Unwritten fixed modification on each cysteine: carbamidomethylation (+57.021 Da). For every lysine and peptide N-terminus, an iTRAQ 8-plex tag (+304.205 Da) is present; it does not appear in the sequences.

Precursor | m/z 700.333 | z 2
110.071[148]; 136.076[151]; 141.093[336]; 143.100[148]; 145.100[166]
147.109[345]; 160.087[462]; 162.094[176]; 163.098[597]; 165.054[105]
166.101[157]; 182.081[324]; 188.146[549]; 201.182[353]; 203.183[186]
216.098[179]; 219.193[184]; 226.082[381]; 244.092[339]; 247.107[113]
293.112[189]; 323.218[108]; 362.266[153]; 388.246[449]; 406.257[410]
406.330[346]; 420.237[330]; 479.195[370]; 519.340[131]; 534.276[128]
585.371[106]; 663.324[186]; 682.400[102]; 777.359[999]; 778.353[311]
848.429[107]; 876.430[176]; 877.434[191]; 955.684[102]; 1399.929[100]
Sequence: DNENVVNEY
Est. probability: 99%
Modified residues: only the fixed ones
Chemical formula: C52[13C]7H90N15[15N]O23
Monoisotopic mass: 1398.6570 Da
Share of listed intensity explained: 26%
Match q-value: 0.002
Species: Homo sapiens
Measured neutral mass: 1398.651 Da
Cleavage: one end was not made by the enzyme
Labelled peaks: {"182.081": "y1", "420.237": "b1", "534.276": "b2", "663.324": "b3", "777.359": "b4", "876.430": "b5", "293.112": "y2-18", "136.076": "imm Y", "877.434": "b5 isotope"}

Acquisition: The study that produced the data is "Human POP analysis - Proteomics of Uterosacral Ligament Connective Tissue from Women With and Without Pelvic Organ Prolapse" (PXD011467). In terms of species, the sample is from Homo sapiens. Protease for the digest: trypsin. Instrument of acquisition: Q Exactive.